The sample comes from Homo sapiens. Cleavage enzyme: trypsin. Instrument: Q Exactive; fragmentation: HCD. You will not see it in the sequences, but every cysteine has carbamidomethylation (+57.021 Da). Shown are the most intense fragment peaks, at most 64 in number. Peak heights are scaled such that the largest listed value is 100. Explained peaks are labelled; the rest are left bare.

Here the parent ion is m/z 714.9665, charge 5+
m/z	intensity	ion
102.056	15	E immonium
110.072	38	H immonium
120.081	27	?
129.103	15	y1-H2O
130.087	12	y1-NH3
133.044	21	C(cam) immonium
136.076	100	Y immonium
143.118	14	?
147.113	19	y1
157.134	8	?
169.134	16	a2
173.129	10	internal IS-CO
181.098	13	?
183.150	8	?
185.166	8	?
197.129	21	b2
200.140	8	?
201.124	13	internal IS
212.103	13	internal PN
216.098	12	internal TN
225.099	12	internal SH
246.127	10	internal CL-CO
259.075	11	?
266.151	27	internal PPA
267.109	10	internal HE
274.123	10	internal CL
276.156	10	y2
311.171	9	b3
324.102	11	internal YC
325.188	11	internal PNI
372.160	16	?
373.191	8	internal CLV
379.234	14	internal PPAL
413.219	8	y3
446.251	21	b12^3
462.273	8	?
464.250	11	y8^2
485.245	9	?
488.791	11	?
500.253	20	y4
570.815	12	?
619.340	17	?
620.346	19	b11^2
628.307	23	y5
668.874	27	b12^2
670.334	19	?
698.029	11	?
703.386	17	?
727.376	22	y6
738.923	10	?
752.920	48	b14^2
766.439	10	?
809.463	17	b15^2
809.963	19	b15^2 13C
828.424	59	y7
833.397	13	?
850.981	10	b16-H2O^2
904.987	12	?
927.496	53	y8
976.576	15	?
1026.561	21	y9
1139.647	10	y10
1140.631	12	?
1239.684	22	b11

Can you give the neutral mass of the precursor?
M = (m/z − 1.00728) × 5 = 3569.796 Da.

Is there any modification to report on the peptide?
Yes. Reportable: oxidation on M19.

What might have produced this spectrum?
VPNISVHLLHEPPALTNEM[Oxidation]YCLVVTVQSHEK, probability 0.99

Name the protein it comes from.
Trafficking protein particle complex subunit 11 (TRAPPC11, Q7Z392), residues 751 to 781.

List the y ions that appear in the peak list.
y1, y2, y3, y4, y5, y6, y7, y8, y9 and y10.